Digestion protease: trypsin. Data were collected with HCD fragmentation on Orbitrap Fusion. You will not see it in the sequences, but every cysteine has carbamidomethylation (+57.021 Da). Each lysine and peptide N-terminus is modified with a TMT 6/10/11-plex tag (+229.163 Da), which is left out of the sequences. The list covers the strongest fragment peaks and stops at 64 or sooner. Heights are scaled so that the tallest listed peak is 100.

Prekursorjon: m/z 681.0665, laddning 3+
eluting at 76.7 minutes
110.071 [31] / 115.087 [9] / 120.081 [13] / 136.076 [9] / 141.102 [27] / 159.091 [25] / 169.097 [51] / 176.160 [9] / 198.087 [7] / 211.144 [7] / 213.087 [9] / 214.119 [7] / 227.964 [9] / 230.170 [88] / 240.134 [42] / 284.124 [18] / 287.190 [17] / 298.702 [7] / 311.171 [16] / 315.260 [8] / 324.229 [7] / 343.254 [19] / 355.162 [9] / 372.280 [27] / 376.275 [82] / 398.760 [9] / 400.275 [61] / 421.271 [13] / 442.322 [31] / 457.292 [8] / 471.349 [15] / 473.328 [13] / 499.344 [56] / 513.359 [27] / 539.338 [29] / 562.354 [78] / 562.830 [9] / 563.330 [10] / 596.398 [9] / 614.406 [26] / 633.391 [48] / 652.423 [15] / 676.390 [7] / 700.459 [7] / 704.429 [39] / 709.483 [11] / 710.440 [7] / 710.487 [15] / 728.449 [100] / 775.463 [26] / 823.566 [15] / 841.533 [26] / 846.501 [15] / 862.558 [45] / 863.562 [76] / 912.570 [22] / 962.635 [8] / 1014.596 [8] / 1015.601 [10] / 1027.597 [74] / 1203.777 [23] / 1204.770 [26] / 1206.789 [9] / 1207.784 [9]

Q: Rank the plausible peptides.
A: {"LVATNIADPAAAAAWK": "almost certain, 99%"}

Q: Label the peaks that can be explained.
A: {"376.275": "y1", "562.354": "y2", "633.391": "y3", "704.429": "y4", "775.463": "y5", "846.501": "y6", "1014.596": "y8", "343.254": "b1", "442.322": "b2", "513.359": "b3", "614.406": "b4", "728.449": "b5", "841.533": "b6", "912.570": "b7", "1027.597": "b8", "596.398": "b4-H2O", "710.440": "b5-H2O", "315.260": "a1", "700.459": "a5", "141.102": "int PA-CO", "169.097": "int PA", "213.087": "int DP", "214.119": "int AAA", "240.134": "int PAA", "284.124": "int ADP", "311.171": "int PAAA", "355.162": "int ADPA", "159.091": "imm W", "230.170": "cleaved tag", "1015.601": "y8 iso1"}